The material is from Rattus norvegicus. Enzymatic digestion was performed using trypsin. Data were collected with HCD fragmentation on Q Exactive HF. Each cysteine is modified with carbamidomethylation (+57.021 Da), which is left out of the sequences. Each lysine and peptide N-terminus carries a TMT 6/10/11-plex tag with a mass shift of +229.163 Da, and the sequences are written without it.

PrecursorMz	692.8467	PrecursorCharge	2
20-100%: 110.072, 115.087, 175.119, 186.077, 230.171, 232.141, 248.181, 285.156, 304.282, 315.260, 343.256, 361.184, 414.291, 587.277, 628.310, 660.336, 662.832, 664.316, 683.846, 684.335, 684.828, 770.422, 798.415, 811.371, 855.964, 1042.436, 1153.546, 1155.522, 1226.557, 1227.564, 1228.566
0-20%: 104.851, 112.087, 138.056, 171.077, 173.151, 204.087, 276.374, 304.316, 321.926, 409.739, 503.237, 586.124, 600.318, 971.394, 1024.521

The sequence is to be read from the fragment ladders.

The precursor is at m/z 692.8467, its charge is 2+, and its neutral mass is 1383.679 Da.

From the C-terminus, the y series, with water plus one proton (19.018) as its origin:
y1 175.119: +156.101 = R
y2 232.141: +57.022 = G
y3 361.184: +129.043 = E
y5 587.277: +226.093 = possibly E + P
y7 811.371: +224.094 = possibly H + S
y8 971.394: +160.023 = C(+57.02)
y9 1042.436: +71.042 = A
From the last y ion to the whole peptide (MH+): 342.25 = L/I with the terminal +229.16

The b series is read from the N-terminus and starts from a proton (1.007):
b1 343.256: +342.249 = L/I with the terminal +229.16
b2 414.291: +71.035 = A
b? 798.415: +384.124 = an unread stretch
b? 1024.521: +226.106 = possibly E + P
b? 1153.546: +129.025 = E
Remaining mass between the last b ion and MH+ - H2O: 213.13 = possibly G + R, or N + V

Result: LAC<224.094><226.106>EGR, incomplete where a mass is shown. Leu and Ile weigh the same, so both are written L.

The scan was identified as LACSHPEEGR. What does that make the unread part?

SH weighs 224.091, for the gap of 224.094.
PE weighs 226.095, for the gap of 226.106.
Total: 1383.677 Da calculated, 1383.679 Da from the precursor.

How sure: 99%
Peak assignments: H immonium at 110.072, R-NH3 immonium at 112.087, y1 at 175.119, tag ion at 230.171, y2 at 232.141, a1 at 315.260, b1 at 343.256, y3 at 361.184, b2 at 414.291, y5 at 587.277, parent-H2O++ at 683.846, parent-NH3++ at 684.335, a5 at 770.422, b5 at 798.415, y7 at 811.371, y8 at 971.394, b7 at 1024.521, y9 at 1042.436, b8 at 1153.546